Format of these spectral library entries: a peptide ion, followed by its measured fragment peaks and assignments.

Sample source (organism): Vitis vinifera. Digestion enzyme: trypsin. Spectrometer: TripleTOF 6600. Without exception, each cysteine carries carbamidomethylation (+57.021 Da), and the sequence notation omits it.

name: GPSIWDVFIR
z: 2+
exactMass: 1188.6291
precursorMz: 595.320
mz: [120.100, 127.090, 147.063, 155.085, 175.123, 224.104, 242.108, 291.166, 327.207, 354.968, 357.047, 404.179, 534.343, 623.194, 649.359, 835.444, 836.466, 871.479, 948.538, 1035.534]
intensity: [37, 37, 37, 68, 37, 37, 5, 5, 37, 37, 37, 37, 37, 5, 100, 68, 68, 5, 5, 68]
assignment: [null, "a2", null, "b2", "y1", "b3-18", "b3", null, null, null, null, null, "y4", null, "y5", "y6", null, null, "y7", "y8"]
Posterior probability: 99%